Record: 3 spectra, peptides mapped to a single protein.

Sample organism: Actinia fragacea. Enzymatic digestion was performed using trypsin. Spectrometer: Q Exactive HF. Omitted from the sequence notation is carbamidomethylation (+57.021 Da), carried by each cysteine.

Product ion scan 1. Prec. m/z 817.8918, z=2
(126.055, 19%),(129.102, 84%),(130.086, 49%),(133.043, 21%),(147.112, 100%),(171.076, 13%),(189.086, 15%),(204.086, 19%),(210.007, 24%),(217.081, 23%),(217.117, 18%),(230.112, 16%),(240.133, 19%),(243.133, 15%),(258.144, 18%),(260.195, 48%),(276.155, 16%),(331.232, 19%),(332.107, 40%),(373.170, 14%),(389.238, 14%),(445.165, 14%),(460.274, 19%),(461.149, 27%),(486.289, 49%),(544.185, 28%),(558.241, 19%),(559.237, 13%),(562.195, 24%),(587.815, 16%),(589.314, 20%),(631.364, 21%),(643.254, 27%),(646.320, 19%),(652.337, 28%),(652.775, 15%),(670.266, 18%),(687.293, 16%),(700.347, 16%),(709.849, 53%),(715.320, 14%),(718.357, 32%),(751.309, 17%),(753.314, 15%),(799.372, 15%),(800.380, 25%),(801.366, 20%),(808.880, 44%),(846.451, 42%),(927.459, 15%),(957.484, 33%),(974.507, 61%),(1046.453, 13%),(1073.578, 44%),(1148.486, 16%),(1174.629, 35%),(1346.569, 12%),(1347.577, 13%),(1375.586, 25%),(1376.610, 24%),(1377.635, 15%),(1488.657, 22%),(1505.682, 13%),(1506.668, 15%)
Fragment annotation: 129.102 is y1-H2O, 130.086 is y1-NH3, 147.112 is y1, 189.086 is a2, 217.081 is b2, 240.133 is int KE-H2O, 258.144 is int KE, 260.195 is y2, 331.232 is y3, 332.107 is b3, 460.274 is y4, 461.149 is b4, 544.185 is b5-H2O, 562.195 is b5, 587.815 is y10++, 589.314 is y5, 643.254 is b6-H2O, 652.337 is y11++, 652.775 is b11++, 700.347 is y6-H2O, 709.849 is y12++, 718.357 is y6, 808.880 is precursor-H2O++, 846.451 is y7, 957.484 is y8-NH3, 974.507 is y8, 1046.453 is b9, 1073.578 is y9, 1174.629 is y10, 1347.577 is a12, 1375.586 is b12, 1488.657 is b13
Hits:
* TDDETVQKEEEAIK [0.99]

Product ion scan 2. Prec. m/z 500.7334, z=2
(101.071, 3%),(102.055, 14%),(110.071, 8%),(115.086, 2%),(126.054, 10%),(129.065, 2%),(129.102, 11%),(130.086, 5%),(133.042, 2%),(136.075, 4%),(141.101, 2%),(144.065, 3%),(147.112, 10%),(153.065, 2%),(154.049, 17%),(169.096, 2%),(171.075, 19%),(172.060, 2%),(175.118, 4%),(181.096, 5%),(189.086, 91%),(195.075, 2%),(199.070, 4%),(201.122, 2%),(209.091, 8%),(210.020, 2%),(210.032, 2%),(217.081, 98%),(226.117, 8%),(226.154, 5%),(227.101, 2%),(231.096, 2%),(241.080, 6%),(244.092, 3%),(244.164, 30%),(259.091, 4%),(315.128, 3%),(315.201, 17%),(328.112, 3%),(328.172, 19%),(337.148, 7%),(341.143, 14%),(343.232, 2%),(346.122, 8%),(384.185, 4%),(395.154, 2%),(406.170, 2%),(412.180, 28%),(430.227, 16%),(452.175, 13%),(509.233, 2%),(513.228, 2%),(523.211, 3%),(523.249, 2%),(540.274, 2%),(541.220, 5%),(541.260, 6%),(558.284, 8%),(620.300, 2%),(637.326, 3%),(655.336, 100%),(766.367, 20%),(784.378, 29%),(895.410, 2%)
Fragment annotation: 101.071 is immonium Q, 102.055 is immonium E, 129.102 is y1-H2O, 130.086 is y1-NH3, 141.101 is int AP-CO, 147.112 is y1, 169.096 is int AP, 189.086 is a2, 199.070 is b2-H2O, 209.091 is int EP-H2O, 217.081 is b2, 226.117 is int PQ, 226.154 is y2-H2O, 227.101 is int EP, 231.096 is int EE-CO, 241.080 is int EE-H2O, 244.092 is int QD, 244.164 is y2, 259.091 is int EE, 315.128 is int QDA, 315.201 is y3, 328.112 is b3-H2O, 328.172 is y6++, 341.143 is int PQD, 346.122 is b3, 412.180 is int PQDA, 430.227 is y4, 509.233 is int PQDAP, 540.274 is y5-H2O, 541.260 is y5-NH3, 558.284 is y5, 637.326 is y6-H2O, 655.336 is y6, 766.367 is y7-H2O, 784.378 is y7, 895.410 is y8-H2O
Hits:
* SEEPQDAPK [0.99]

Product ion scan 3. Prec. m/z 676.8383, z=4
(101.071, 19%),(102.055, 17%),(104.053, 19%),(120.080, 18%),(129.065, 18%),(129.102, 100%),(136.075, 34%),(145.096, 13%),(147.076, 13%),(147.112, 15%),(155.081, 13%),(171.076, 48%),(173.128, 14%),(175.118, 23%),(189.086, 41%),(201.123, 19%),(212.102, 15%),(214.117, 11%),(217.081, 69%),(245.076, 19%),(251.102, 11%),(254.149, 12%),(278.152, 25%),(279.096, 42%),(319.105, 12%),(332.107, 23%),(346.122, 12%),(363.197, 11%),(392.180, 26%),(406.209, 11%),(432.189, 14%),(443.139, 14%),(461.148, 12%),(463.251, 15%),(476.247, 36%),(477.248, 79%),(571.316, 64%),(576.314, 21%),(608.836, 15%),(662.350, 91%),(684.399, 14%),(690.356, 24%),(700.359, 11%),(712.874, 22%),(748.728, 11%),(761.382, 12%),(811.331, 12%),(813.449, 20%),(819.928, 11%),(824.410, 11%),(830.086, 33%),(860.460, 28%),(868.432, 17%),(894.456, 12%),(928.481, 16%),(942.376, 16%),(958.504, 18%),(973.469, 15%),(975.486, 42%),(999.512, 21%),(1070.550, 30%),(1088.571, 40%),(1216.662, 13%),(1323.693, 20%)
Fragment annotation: 101.071 is immonium Q, 102.055 is immonium E, 104.053 is immonium M, 129.102 is y1-H2O, 147.112 is y1, 189.086 is a2, 217.081 is b2, 278.152 is y2, 332.107 is b3, 346.122 is int DET, 406.209 is y3, 443.139 is b4-H2O, 461.148 is b4, 477.248 is y4, 576.314 is y5, 608.836 is y11++, 690.356 is y6, 748.728 is y20+++, 830.086 is y22+++, 860.460 is y8, 868.432 is y23+++, 894.456 is y16++, 958.504 is y17++, 975.486 is y9, 1070.550 is y10-H2O, 1088.571 is y10, 1216.662 is y11
Hits:
* TDDETVQKEEEAIKLDGLNVAQMK [0.99]

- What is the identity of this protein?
  Endoplasmin-like (LOC116304863, A0A6P8IX34, Actinia tenebrosa).

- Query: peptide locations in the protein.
  SEEPQDAPK (29-37), TDDETVQKEEEAIK (51-64), TDDETVQKEEEAIKLDGLNVAQMK (51-74).

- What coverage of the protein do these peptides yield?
  33 of 859 amino acid residues (4%).